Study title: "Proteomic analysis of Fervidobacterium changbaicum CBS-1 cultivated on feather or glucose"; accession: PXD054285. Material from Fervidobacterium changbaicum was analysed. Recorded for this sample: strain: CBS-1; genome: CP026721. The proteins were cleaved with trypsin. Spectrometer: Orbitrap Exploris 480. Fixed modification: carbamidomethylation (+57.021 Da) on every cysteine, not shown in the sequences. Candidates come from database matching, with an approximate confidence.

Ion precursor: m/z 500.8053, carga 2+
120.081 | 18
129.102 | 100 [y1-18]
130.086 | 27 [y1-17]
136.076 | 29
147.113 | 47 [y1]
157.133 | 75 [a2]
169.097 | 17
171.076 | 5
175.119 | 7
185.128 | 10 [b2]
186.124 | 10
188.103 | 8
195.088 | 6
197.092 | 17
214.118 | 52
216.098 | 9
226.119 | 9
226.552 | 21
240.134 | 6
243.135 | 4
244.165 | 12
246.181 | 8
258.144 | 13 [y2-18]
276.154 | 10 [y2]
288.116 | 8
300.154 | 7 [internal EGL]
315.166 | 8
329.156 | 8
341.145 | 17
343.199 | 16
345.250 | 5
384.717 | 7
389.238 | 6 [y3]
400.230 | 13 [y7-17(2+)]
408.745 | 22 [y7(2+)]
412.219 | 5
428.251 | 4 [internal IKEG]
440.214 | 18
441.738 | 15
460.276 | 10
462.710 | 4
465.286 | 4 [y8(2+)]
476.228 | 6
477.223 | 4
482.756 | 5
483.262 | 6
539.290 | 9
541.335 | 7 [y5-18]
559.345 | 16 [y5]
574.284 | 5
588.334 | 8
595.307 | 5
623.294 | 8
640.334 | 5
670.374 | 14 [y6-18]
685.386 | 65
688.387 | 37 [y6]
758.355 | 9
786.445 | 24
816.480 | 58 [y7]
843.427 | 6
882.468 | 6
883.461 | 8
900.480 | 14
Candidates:
1. AIKEGLLEK | almost certain, 99%
Mods: none | Molecular formula: C45H81N11O14 | Monoisotopic mass: 999.5964 Da | Error: -0.4 ppm | Source protein: Thiamine ABC transporter substrate-binding protein (CBS1_09250, A0ABX5QUD6) | Species: Fervidobacterium changbaicum | Precursor neutral mass: 999.596 Da | Residues whose order the peaks leave open: G5-L6
Likely also present: VNTPQDVVK (2+, m/z 500.28): 214.118 -> b2, 246.181 -> y2, 315.166 -> b3, 345.250 -> y3, 412.219 -> b4, 460.276 -> y4, 588.334 -> y5, 685.386 -> y6, 900.480 -> y8